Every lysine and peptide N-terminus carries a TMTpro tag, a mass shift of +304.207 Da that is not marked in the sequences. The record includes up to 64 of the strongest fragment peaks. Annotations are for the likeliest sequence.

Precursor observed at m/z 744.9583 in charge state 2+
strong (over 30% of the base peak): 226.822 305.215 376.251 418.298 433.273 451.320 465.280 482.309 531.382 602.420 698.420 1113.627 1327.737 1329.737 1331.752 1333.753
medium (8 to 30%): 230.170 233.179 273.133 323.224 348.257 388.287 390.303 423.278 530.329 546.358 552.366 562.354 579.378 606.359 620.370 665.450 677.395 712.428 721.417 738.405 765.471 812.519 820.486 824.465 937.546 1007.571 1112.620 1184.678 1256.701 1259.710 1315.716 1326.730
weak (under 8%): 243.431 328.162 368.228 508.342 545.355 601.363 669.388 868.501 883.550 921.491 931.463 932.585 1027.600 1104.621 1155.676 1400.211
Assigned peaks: {"y(1) +K": 451.320, "y(2) +T": 552.366, "y(3) +I": 665.450, "y(4) +F": 812.519, "y(5) +A": 883.550, "b(3) +GML": 606.359, "b(4) +A": 677.395, "b(5) +F": 824.465, "b(6) +I": 937.546, "y(5)-H2O²⁺": 433.273, "a(2)": 465.280, "intact tag": 305.215}
Peptide call: GMLAFITK, 0.98
Modified residues: only the fixed ones | Chemical formula: C57[13C]14H119N11[15N]4O16S | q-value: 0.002 | Protein: Glutamate synthase (glt, Q6MKY5) | Organism: Bdellovibrio bacteriovorus | Precursor neutral mass: 1487.902 Da

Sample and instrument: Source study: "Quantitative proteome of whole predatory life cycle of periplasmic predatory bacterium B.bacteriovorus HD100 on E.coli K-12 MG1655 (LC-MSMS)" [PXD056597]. Sample origin: Bdellovibrio bacteriovorus HD100. The sample: strain: HD100 and K-12 MG1655; material: cell pellet; genotype: wild type; medium: Ca/HEPES buffer. The protein sample was treated with trypsin for digestion. Mass spectrometer used: Orbitrap Fusion Lumos.